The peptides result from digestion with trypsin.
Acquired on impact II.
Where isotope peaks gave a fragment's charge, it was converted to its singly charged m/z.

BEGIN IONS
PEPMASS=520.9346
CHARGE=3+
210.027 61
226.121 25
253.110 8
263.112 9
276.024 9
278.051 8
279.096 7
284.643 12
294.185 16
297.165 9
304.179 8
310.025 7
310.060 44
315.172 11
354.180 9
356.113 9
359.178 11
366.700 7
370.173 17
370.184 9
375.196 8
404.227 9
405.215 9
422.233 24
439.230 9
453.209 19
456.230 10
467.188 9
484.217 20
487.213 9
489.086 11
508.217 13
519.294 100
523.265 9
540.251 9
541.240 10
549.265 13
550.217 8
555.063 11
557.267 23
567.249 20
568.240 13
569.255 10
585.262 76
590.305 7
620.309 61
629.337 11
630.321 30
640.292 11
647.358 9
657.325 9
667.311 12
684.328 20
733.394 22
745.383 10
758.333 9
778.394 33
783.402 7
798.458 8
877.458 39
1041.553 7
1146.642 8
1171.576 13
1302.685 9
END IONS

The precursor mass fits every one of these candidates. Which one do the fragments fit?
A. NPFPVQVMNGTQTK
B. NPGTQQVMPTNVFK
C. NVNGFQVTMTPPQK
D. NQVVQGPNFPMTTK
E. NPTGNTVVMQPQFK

E, sequence NPTGNTVVMQPQFK. Matched fragment ions of the b and y series: 2 for A, 2 for B, 0 for C, 0 for D and 12 for E.

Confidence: confident
Marked peaks:
294.185: y(2)
422.233: y(3)
519.294: y(4)
647.358: y(5)
778.394: y(6)
877.458: y(7)
439.230: y(7)^2
370.173: b(4)
484.217: b(5)
585.262: b(6)
684.328: b(7)
783.402: b(8)
404.227: y(3)-H2O
405.215: y(3)-NH3
630.321: y(5)-NH3
467.188: b(5)-NH3
567.249: b(6)-H2O
568.240: b(6)-NH3
667.311: b(7)-NH3
557.267: a(6)
226.121: int(QP)
354.180: int(QPQ)
359.178: int(VMQ)
456.230: int(VMQP)